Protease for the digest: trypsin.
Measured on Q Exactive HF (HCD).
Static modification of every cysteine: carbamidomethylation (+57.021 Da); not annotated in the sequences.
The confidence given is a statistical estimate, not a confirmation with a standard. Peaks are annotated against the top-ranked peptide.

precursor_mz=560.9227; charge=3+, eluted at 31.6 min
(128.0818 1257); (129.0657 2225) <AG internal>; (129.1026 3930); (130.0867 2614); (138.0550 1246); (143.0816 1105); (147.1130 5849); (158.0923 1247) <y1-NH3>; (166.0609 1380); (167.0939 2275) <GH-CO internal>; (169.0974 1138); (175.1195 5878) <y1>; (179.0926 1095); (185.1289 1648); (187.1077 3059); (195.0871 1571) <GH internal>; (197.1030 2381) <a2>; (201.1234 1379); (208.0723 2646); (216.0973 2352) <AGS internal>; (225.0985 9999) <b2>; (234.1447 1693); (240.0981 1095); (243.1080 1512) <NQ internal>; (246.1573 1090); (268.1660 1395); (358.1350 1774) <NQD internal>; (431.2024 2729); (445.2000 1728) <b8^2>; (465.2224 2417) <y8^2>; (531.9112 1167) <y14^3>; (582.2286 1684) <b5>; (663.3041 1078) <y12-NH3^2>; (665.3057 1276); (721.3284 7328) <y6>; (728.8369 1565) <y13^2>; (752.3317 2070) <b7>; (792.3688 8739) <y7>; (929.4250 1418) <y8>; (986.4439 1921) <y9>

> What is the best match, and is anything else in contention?
1. SHNQDLGHAGSCLQ(deam)R: probable